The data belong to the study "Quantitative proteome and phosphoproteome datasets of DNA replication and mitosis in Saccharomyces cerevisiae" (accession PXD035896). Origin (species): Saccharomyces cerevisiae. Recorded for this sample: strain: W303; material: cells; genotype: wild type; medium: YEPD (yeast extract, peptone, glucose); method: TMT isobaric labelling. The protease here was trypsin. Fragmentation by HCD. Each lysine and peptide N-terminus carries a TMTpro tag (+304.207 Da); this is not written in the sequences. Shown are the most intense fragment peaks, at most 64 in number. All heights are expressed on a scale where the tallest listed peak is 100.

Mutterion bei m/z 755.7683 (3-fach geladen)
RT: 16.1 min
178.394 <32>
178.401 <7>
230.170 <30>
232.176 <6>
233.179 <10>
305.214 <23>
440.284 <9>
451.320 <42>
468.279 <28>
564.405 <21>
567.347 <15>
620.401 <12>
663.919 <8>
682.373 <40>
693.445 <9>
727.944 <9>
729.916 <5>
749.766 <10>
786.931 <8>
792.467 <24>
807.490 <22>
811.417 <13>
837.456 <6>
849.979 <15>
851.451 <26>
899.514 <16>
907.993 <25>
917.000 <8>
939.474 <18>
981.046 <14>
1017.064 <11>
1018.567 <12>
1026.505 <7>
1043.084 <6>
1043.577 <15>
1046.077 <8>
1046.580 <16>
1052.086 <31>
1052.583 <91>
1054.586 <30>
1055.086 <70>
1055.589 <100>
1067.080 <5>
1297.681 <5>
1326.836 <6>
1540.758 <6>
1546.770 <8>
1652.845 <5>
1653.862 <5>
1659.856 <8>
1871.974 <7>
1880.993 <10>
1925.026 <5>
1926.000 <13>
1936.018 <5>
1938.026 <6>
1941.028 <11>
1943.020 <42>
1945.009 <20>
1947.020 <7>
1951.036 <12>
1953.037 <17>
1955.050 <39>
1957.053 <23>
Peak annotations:
451.320 → y1+
682.373 → b3+
468.279 → b1+
851.451 → b9++
907.993 → b10++
792.467 → y8++
305.214 → whole tag
807.490 → y4+
564.405 → y2+
939.474 → b5+
899.514 → y10++
849.979 → y9++
567.347 → b2+
811.417 → b4+
620.401 → y5++
749.766 → p-H2O+++
440.284 → a1+
727.944 → y7++
693.445 → y3+
663.919 → y6++
786.931 → b8++
1026.505 → b6+
1326.836 → y6+
Best match: YVDEQSKNELK, 0.99
PTMs: only the fixed ones
Molecular formula: C82[13C]21H168N18[15N]6O31
Monoisotopic mass: 2264.2834 Da
Intensity explained: 35%
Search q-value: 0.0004
Taxon: Saccharomyces cerevisiae
Observed mass: 2264.283 Da
Residues whose order the peaks leave open: none